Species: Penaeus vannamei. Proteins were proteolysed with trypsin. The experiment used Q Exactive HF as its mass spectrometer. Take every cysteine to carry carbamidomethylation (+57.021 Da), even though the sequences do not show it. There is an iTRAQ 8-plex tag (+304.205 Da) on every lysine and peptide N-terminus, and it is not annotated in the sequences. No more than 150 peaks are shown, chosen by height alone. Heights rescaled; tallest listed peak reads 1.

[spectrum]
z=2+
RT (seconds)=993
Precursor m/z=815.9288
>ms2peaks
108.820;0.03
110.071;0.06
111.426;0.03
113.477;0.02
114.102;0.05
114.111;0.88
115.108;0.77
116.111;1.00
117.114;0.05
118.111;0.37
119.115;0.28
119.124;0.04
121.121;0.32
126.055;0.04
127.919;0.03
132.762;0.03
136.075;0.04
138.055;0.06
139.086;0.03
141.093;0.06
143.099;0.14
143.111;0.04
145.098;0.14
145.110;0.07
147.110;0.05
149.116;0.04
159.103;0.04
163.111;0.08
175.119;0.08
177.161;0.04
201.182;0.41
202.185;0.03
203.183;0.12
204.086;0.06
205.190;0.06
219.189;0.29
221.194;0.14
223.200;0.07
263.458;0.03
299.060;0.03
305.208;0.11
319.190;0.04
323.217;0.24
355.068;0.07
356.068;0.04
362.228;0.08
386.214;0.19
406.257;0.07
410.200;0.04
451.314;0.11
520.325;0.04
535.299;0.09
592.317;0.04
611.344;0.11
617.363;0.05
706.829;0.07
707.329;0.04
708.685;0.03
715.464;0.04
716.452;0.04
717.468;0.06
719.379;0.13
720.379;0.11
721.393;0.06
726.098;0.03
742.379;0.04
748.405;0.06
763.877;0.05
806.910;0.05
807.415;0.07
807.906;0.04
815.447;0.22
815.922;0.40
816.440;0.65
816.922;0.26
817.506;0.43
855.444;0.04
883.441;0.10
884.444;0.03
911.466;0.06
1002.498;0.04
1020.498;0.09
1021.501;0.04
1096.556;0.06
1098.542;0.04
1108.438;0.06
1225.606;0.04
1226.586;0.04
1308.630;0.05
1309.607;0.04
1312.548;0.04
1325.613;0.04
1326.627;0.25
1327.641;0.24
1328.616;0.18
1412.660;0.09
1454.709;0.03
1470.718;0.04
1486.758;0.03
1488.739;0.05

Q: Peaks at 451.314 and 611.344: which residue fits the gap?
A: Subtraction gives 160.030, which matches the residue mass of cysteine (C) with carbamidomethylation (160.031).

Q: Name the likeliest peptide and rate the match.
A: TEGQYHCK
Confidence: very high
Lower-ranked matches: n/a

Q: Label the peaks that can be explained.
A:
| m/z | ion |
|---|---|
| 110.071 | H immonium |
| 114.102 | reporter ion |
| 114.111 | reporter ion |
| 115.108 | reporter ion |
| 116.111 | reporter ion |
| 117.114 | reporter ion |
| 118.111 | reporter ion |
| 119.115 | reporter ion |
| 121.121 | reporter ion |
| 136.075 | Y immonium |
| 305.208 | cleaved tag |
| 406.257 | b1 |
| 451.314 | y1 |
| 535.299 | b2 |
| 592.317 | b3 |
| 611.344 | y2 |
| 748.405 | y3 |
| 806.910 | precursor-H2O++ |
| 807.415 | precursor-NH3++ |
| 815.922 | precursor++ |
| 855.444 | a5 |
| 883.441 | b5 |
| 884.444 | b5 isotope |
| 911.466 | y4 |
| 1002.498 | b6-H2O |
| 1020.498 | b6 |
| 1021.501 | b6 isotope |

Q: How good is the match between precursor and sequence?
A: The calculated m/z equals 815.9270; accordingly, the error equals +2.2 ppm.

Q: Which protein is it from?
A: Hemolymph clottable protein (C7M84_016267, A0A423SNP0), residues 1649 to 1656; the same sequence is also encoded elsewhere (other genes: 2).

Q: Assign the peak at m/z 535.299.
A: What appears at m/z 535.299 is b2, namely the first 2 residues (TE), charge 1+.

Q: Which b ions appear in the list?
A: b1, b2, b3, b5 and b6.